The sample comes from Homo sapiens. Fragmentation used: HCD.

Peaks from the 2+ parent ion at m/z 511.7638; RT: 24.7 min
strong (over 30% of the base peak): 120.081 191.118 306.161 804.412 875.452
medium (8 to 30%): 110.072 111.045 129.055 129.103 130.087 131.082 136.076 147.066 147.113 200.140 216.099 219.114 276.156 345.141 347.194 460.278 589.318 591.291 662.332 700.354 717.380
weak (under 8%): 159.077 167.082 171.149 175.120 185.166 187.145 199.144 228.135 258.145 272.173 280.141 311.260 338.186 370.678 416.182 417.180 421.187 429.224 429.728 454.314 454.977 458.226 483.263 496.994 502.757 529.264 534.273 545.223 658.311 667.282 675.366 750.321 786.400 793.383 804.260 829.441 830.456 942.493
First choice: FASQELAEK
Chance of being right: 0.50
Other possibilities: FASQEIAEK (0.50)
Leucine and isoleucine cannot be told apart here.
Observed mass: 1021.513 Da
Annotated peaks (best match):
- imm(F), 120.081
- y_1-H2O, 129.103
- y_1-NH3, 130.087
- internal-AS-CO, 131.082
- y_1, 147.113
- internal-AS, 159.077
- a_2, 191.118
- internal-SQ, 216.099
- b_2, 219.114
- y_2-H2O, 258.145
- y_2, 276.156
- internal-SQE, 345.141
- y_3, 347.194
- internal-ASQE, 416.182
- b_4-NH3, 417.180
- y_8-H2O++, 429.224
- y_8-H2O++ M+1, 429.728
- internal-SQEL, 458.226
- y_4, 460.278
- precursor-H2O++, 502.757
- y_5, 589.318
- y_6-NH3, 700.354
- y_6, 717.380
- y_7-H2O, 786.400
- y_7, 804.412
- y_8, 875.452